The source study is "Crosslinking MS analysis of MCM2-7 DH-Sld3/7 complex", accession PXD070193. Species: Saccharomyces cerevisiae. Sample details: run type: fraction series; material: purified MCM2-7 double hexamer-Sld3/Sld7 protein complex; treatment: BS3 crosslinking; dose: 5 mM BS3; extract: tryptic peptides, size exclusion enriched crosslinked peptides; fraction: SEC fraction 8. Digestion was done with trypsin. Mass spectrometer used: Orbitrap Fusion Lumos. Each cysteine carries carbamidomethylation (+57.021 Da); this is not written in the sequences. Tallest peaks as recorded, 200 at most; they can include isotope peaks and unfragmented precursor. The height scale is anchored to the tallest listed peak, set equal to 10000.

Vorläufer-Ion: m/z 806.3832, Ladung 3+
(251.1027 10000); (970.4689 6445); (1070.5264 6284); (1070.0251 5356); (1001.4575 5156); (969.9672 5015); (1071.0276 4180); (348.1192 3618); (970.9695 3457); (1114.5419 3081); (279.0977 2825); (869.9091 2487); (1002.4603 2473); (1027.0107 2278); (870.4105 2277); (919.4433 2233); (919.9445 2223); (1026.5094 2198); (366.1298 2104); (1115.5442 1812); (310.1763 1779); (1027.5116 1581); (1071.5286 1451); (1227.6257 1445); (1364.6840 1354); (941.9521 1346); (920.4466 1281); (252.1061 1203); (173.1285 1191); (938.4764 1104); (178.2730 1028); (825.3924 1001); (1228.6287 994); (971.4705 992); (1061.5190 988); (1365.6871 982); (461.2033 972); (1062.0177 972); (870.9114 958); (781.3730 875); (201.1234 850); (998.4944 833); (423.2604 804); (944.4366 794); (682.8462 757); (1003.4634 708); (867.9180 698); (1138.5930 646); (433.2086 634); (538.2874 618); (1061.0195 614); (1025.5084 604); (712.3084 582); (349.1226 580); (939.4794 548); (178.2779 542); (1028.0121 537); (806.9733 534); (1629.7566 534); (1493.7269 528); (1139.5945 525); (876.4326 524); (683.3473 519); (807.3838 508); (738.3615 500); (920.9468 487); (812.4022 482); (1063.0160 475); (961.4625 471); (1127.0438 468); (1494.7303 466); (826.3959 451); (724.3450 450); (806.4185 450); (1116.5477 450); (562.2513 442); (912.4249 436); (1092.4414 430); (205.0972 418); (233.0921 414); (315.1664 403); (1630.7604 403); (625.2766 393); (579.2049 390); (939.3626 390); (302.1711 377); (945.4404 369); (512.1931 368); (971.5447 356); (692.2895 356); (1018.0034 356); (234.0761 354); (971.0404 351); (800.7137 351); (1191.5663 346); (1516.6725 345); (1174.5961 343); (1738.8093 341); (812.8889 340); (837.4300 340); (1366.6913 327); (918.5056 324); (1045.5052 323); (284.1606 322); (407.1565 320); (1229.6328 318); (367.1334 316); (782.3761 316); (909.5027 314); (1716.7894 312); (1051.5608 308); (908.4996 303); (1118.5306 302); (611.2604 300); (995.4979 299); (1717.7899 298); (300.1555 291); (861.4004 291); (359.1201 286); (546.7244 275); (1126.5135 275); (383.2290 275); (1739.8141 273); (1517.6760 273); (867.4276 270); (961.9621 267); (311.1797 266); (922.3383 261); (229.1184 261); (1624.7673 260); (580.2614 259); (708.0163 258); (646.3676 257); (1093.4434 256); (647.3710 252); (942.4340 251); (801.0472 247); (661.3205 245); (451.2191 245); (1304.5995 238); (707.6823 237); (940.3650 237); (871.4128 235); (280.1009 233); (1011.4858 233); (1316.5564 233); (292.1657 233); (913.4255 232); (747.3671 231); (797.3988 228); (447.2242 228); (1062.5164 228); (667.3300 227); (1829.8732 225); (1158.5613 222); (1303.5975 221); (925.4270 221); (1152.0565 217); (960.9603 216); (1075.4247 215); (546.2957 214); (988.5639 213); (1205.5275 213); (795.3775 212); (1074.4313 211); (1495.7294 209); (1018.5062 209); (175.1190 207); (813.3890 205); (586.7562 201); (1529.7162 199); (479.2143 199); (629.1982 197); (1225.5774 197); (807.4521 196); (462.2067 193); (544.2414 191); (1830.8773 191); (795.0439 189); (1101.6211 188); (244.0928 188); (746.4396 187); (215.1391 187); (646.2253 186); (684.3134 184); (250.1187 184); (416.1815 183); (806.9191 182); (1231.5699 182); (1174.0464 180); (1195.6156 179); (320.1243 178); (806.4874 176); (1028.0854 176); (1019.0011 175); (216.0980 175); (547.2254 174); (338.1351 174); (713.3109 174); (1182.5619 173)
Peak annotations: 251.10 a2; 970.47 y16^2 M+1; 1070.53 y18^2 M+1; 1070.03 y18^2; 1001.46 y8; 969.97 y16^2; 1071.03 y18^2 M+2; 348.12 b3-18; 970.97 y16^2 M+2; 1114.54 y9; 279.10 b2; 869.91 y14^2; 1002.46 y8 M+1; 1027.01 y17^2 M+1; 870.41 y14^2 M+1; 919.44 y15^2; 919.94 y15^2 M+1; 1026.51 y17^2; 366.13 b3; 1115.54 y9 M+1; 310.18 y2; 1027.51 y17^2 M+2; 1071.53 y18^2 M+3; 1227.63 y10; 1364.68 y11; 920.45 y15^2 M+2; 252.11 a2 M+1; 173.13 int. SL-28; 1228.63 y10 M+1; 971.47 y16^2 M+3; 1061.52 y18-17^2; 1365.69 y11 M+1; 461.20 b4-18; 1062.02 y18-17^2 M+1; 870.91 y14^2 M+2; 781.37 y6; 201.12 int. SL; 423.26 y3; 944.44 y7; 682.85 y11^2; 1003.46 y8 M+2; 538.29 y4; 1061.02 y18-18^2; 349.12 b3-18 M+1; 1028.01 y17^2 M+3; 1493.73 y12; 683.35 y11^2 M+1; 738.36 y12-18^2; 920.95 y15^2 M+3; 1063.02 y18-17^2 M+3; 961.46 y16-17^2; 1494.73 y12 M+1; 1116.55 y9 M+2; 562.25 b5-18; 315.17 int. TVN; 302.17 int. SLT; 945.44 y7 M+1; 512.19 int. NMEH; 1018.00 y17-17^2; 800.71 precursor-17^3; 1738.81 y14; 812.89 y13^2; 1366.69 y11 M+2; 284.16 int. SLT-18; 407.16 int. YNE; 1229.63 y10 M+2; 367.13 b3 M+1; 782.38 y6 M+1; 861.40 y14-17^2; 359.12 int. NED; 1739.81 y14 M+1; 961.96 y16-17^2 M+1; 311.18 y2 M+1; 229.12 int. DI; 1624.77 y13; 580.26 b5; 801.05 precursor-17^3 M+1; 661.32 b6-18; 451.22 a4; 1304.60 b11 M+1; 871.41 y14^2 M+3; 280.10 b2 M+1; 292.17 y2-18; 747.37 y12^2; 1062.52 y18-17^2 M+2; 667.33 y5; 1303.60 b11; 960.96 y16-18^2; 1495.73 y12 M+2; 1018.51 y17-17^2 M+1; 813.39 y13^2 M+1; 586.76 b10-18^2; 479.21 b4; 462.21 b4-18 M+1; 244.09 int. NE; 215.14 int. LT; 1019.00 y17-17^2 M+2; 216.10 int. NE-28; 338.14 a3
Candidates, best first:
* N[+0.9840]YSLTVNMEHLIGYNEDIYK (0.98)
Calculated monoisotopic mass: 2416.1257 Da; Mass error: +0.9 ppm; Bonds covered: 17 of 19; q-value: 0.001; Taxon: Saccharomyces cerevisiae; Order taken from the database: N1-Y2, Y19-K20